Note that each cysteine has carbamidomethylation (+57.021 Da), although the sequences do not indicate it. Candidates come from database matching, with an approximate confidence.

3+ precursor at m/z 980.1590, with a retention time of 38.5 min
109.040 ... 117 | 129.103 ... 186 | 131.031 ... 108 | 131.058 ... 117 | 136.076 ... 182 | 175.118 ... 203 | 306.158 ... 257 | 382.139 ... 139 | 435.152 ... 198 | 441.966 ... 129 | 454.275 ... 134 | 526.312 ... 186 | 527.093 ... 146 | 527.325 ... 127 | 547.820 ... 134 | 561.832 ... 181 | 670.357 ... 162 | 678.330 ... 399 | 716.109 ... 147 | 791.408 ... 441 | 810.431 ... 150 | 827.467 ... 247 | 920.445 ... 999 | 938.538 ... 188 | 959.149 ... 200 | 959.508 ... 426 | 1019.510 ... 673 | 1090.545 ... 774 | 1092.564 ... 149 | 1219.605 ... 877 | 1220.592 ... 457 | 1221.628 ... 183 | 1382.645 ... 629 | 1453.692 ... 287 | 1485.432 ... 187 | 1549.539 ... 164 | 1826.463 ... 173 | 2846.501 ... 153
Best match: ISPRTPASKIASEM(ox)AYEAVELTAAEMR - 99%
PTMs: oxidation on M14
Monoisotopic mass: 2937.4576 Da
Error: -0.8 ppm
Explained intensity: 65%
Backbone bonds with an ion: 15 of 26
Protein match: A-kinase anchor protein 4 (AKAP4, Q5JQC9)
Order taken from the database: I1-R4, T5-S8, S12-M14, T22-E25
Peak labels: {"136.076": "immonium Y", "175.118": "y1", "306.158": "y2", "382.139": "internal M(ox)AY", "435.152": "internal ASEM(ox)", "454.275": "b4", "526.312": "b10 2+", "561.832": "b11 2+", "678.330": "y6", "791.408": "y7", "810.431": "b8", "920.445": "y8", "938.538": "b9", "1019.510": "y9", "1090.545": "y10", "1219.605": "y11", "1382.645": "y12", "1453.692": "y13"}

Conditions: The material is from Homo sapiens. Digestion: trypsin. MS/MS fragmentation: HCD.